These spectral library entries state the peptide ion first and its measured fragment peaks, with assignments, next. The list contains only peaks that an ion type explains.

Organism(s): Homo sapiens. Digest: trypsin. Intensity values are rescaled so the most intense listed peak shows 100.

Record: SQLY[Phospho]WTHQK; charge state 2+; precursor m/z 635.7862
412.229 / 13% y3
513.278 / 9% y4
519.722 / 2% y7-NH3^2
528.244 / 11% y7^2
531.164 / 12% internal Y[Phospho]WT
583.763 / 12% y8-NH3^2
626.772 / 12% precursor-H2O^2
699.359 / 27% y5
758.289 / 4% b5
942.392 / 24% y6
1037.468 / 4% y7-H2O
1055.469 / 17% y7
1270.553 / 100% precursor
Posterior probability: 0.99

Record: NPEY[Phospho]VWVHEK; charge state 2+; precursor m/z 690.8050
276.152 / 9% y2
395.205 / 7% y3-H2O
413.214 / 6% y3
512.282 / 17% y4
567.146 / 6% b4-NH3
584.174 / 30% b4
585.252 / 9% y8^2
585.756 / 10% y8^2+i
617.755 / 6% b9^2
624.779 / 7% y9-H2O^2
633.781 / 100% y9^2
681.803 / 21% precursor-H2O^2
682.289 / 38% precursor-NH3^2
683.251 / 8% b5
698.363 / 42% y5
797.431 / 29% y6
1040.460 / 34% y7
Posterior probability: 0.99

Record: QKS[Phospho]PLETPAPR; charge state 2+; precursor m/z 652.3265
424.154 / 2% b3
541.311 / 14% y5
634.294 / 9% b5
643.318 / 39% precursor-H2O^2
643.814 / 100% precursor-NH3^2
670.353 / 7% y6
880.476 / 4% y8
934.513 / 4% b9-H3PO4
949.522 / 3% y9-H3PO4
1047.499 / 3% y9
Posterior probability: 0.99